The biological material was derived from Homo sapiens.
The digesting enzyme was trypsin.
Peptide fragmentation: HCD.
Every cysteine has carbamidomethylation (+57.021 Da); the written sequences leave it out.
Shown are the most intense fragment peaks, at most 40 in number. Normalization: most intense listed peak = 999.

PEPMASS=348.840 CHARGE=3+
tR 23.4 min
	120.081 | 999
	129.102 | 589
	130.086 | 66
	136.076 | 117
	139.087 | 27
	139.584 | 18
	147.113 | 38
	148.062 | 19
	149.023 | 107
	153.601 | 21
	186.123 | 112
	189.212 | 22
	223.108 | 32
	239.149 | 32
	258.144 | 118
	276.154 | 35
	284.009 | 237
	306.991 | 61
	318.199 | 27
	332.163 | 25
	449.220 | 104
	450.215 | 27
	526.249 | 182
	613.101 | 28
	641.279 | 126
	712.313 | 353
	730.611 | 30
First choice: FGKADSYEK (confidence 90%)
Mods: none; Calculated mass: 1043.4924 Da; Backbone bonds with an ion: 6 of 8; Protein: Cyclin-dependent kinase 14 (CDK14, O94921); Taxon: Homo sapiens; Observed mass: 1043.498 Da; Stretches of unproven order: G2-K3, S6-Y7
Peak assignments: {"120.08": "Imm-F", "129.10": "y(1)-H2O+", "130.09": "y(1)-NH3+", "136.08": "Imm-Y", "147.11": "y(1)+", "186.12": "int(GK)", "258.14": "y(2)-H2O+", "276.15": "y(2)+", "449.22": "y(8)++", "526.25": "y(4)+", "641.28": "y(5)+", "712.31": "y(6)+"}